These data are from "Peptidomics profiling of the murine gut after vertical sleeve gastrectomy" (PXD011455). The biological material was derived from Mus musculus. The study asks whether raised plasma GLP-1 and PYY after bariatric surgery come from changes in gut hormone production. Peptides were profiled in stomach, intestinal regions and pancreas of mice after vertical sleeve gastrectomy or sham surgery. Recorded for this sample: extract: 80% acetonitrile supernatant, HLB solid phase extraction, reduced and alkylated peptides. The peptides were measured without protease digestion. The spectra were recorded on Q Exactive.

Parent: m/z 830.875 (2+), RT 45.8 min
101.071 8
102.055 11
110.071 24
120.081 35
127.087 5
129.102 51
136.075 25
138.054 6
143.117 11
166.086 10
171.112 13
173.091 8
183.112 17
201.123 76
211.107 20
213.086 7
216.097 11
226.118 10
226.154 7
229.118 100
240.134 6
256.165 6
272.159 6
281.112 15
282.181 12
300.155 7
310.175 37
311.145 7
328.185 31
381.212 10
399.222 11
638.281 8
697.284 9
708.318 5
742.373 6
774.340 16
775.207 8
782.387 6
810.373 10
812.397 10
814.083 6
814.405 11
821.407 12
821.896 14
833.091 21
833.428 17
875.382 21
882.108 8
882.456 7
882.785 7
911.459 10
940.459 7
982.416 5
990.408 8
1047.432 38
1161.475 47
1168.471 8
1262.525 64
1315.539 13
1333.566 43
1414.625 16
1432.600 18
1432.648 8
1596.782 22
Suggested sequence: EVVATNGDTHLGGEDF - confident
Modified residues: none
Chemical formula: C70H105N19O28
Calculated monoisotopic mass: 1659.7376 Da
Matched intensity: 62%
Bonds covered: 10 of 15
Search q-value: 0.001
Organism: Mus musculus
Neutral mass: 1659.735 Da
Stretches of unproven order: E1-V2, H10-E14
Fragment ions: a1 (102.055) | Imm-H (110.071) | Imm-F (120.081) | int. VA-CO (143.117) | y1 (166.086) | int. VA (171.112) | int. AT (173.091) | a2 (201.123) | b2-H2O (211.107) | int. TN (216.097) | b2 (229.118) | int. VAT (272.159) | y2 (281.112) | b3-H2O (310.175) | b3 (328.185) | b4-H2O (381.212) | b4 (399.222) | y7 (774.340) | y8 (875.382) | y9 (990.408) | y10 (1047.432) | y11 (1161.475) | y12 (1262.525) | y13-H2O (1315.539) | y13 (1333.566) | y14-H2O (1414.625)